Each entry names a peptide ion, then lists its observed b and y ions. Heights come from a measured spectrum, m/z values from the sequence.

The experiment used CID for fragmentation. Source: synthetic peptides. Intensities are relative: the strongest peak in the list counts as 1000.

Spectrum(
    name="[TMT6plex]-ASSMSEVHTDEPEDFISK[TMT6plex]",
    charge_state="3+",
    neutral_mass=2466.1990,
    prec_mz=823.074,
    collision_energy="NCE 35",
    mz_array=[702.319, 1064.583, 637.798, 921.455, 872.880, 693.344, 723.460, 463.308, 773.883, 946.414, 529.761, 580.284, 576.392, 1193.625, 838.487, 1002.957, 1308.652, 1409.700, 376.276, 1058.514, 606.312, 1046.473, 1403.631, 532.795, 967.530, 475.271, 705.354, 750.846, 815.367, 931.454, 1274.588, 301.207, 654.830, 1040.491, 1084.007, 388.239, 597.316, 996.975, 1159.562, 1546.759],
    intensity_array=[1000, 900, 550, 550, 490, 480, 360, 280, 260, 260, 230, 220, 190, 160, 150, 140, 140, 130, 90, 80, 70, 70, 60, 50, 50, 40, 40, 40, 40, 40, 40, 20, 20, 20, 20, 10, 10, 10, 10, 10],
    annotation=["b11++", "y7", "b10++", "b7", "b14++", "b5", "y4", "y2", "y11++", "b15++", "b8++", "b9++", "y3", "y8", "y5", "b16++", "y9", "y10", "y1", "b8", "b4", "b17++", "b11", "y7++", "y6", "b3", "y10++", "b12++", "b13++", "y14++", "b10", "b1", "y9++", "y16++", "y17++", "b2", "y8++", "y15++", "b9", "y11"]
)

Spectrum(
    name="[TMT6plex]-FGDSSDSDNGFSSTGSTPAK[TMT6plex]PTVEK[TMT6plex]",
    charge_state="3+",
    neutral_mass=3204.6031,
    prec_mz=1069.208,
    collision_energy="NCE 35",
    mz_array=[802.487, 1202.569, 549.287, 664.421, 1184.623, 838.378, 1329.169, 1040.437, 1083.594, 1327.835, 1415.675, 924.528, 714.945, 376.276, 786.972, 881.012, 505.318, 837.496, 1358.570, 1515.915, 758.461, 925.410, 1026.573, 377.239, 580.376, 723.351, 1154.480, 1159.745, 1428.883, 1211.501, 1572.936, 1878.783, 604.387, 705.434, 998.062, 1285.653, 636.319, 1445.602, 1386.682, 1415.193, 615.895, 1141.107, 1230.782, 1532.634, 1777.735, 434.260, 1251.095, 1351.153, 1633.682, 1690.703, 1761.016, 1242.137, 1673.984, 1848.048],
    intensity_array=[1000, 800, 630, 630, 630, 620, 580, 490, 440, 410, 310, 220, 200, 170, 170, 140, 130, 120, 110, 110, 100, 100, 100, 90, 90, 80, 80, 80, 80, 70, 70, 70, 60, 60, 60, 60, 50, 50, 40, 40, 30, 30, 30, 30, 30, 20, 20, 20, 20, 20, 20, 10, 10, 10],
    annotation=["y5", "b20++", "b3", "y8++", "y19++", "b6", "y22++", "b8", "y17++", "y8", "b24++", "y14++", "y9++", "y1", "y11++", "y13++", "y2", "y12++", "b11", "y10", "y10++", "b7", "y16++", "b1", "y6++", "b5", "b9", "y6", "y9", "b10", "y11", "b17", "y3", "y4", "y15++", "y21++", "b4", "b12", "y23++", "y24++", "y7++", "y18++", "y7", "b13", "b16", "b2", "b21++", "b23++", "b14", "b15", "y13", "y20++", "y12", "y14"]
)

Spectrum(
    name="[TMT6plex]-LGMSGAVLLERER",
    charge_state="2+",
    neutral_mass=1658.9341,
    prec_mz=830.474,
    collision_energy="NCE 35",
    mz_array=[743.418, 1485.830, 1200.686, 460.263, 678.897, 815.473, 531.316, 958.559, 343.254, 746.407, 845.475, 1071.643, 618.348, 659.351, 702.389, 304.162, 400.276, 675.370, 1129.632, 1317.694, 914.542, 1042.600, 1356.787, 589.305, 985.579, 1260.673, 630.840],
    intensity_array=[1000, 567, 432, 270, 243, 243, 216, 216, 189, 189, 189, 189, 162, 135, 135, 108, 108, 108, 108, 108, 81, 81, 81, 54, 54, 54, 27],
    annotation=["b12++", "b12", "b10", "y3", "b11++", "y6", "b3", "b8", "b1", "b6", "b7", "b9", "b4", "y12++", "y5", "y2", "b2", "b5", "y10", "y12", "y7", "y9", "b11", "y4", "y8", "y11", "y11++"]
)

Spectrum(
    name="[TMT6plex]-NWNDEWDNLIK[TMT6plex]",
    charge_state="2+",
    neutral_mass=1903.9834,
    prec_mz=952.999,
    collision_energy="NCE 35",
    mz_array=[716.487, 759.362, 1189.511, 1146.636, 376.276, 1529.722, 888.405, 1017.593, 1416.638, 489.360, 831.514, 1303.554, 1375.706, 1561.785, 1074.484, 344.213, 1261.663, 602.444, 644.335, 530.292],
    intensity_array=[1000, 970, 880, 660, 440, 330, 310, 240, 220, 180, 140, 130, 130, 130, 120, 110, 110, 100, 100, 90],
    annotation=["y4", "b4", "b7", "y7", "y1", "b10", "b5", "y6", "b9", "y2", "y5", "b8", "y9", "y10", "b6", "b1", "y8", "y3", "b3", "b2"]
)

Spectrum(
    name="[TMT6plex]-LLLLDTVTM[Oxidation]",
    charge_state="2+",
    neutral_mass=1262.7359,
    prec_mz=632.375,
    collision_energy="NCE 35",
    mz_array=[997.649, 267.101, 1098.697, 582.244, 682.506, 898.581, 797.533, 467.217, 569.422, 366.169, 695.328, 456.338, 808.412, 343.254],
    intensity_array=[1000, 590, 320, 110, 110, 100, 70, 60, 60, 50, 40, 30, 20, 10],
    annotation=["b7", "y2", "b8", "y5", "b4", "b6", "b5", "y4", "b3", "y3", "y6", "b2", "y7", "b1"]
)

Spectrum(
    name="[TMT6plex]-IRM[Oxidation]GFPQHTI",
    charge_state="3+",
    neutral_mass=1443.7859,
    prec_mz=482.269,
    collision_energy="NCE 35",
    mz_array=[606.829, 538.300, 233.150, 352.210, 425.744, 657.353, 370.208, 595.320],
    intensity_array=[1000, 441, 147, 88, 88, 88, 29, 29],
    annotation=["b8++", "b7++", "y2", "b4++", "b5++", "b9++", "y3", "y5"]
)

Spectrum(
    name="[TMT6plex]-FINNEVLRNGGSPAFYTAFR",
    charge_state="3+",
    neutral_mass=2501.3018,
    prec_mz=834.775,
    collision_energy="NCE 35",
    mz_array=[1173.569, 1063.542, 923.494, 828.436, 765.915, 847.451, 972.494, 1007.000, 1164.602, 814.441, 849.960, 946.520, 657.336, 804.404, 1005.026, 1055.550, 1059.526, 1287.612, 377.239, 608.356, 718.409, 722.360, 949.979, 1091.068, 490.323, 604.366, 665.377],
    intensity_array=[1000, 421, 368, 316, 263, 263, 263, 263, 263, 211, 211, 211, 158, 158, 158, 158, 158, 158, 105, 105, 105, 105, 105, 105, 53, 53, 53],
    annotation=["y11", "y19++", "b15++", "y15++", "b12++", "b5", "y8", "y18++", "b19++", "b13++", "b14++", "b6", "y5", "y6", "b16++", "b17++", "y9", "y12", "b1", "b8++", "b4", "y13++", "y17++", "b18++", "b2", "b3", "b9++"]
)

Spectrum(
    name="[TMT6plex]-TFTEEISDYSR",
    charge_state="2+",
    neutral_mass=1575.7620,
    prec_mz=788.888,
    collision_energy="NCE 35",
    mz_array=[1152.562, 425.214, 837.419, 740.357, 950.503, 708.377, 869.400, 1246.559, 1099.490, 331.218, 478.286, 579.334, 998.443, 627.273, 1037.535, 1315.625, 1402.658, 540.241, 262.151, 435.204],
    intensity_array=[1000, 780, 460, 280, 250, 220, 200, 200, 160, 120, 110, 100, 100, 90, 90, 70, 70, 40, 20, 20],
    annotation=["b8", "y3", "b5", "y6", "b6", "b4", "y7", "y10", "y9", "b1", "b2", "b3", "y8", "y5", "b7", "b9", "b10", "y4", "y2", "y7++"]
)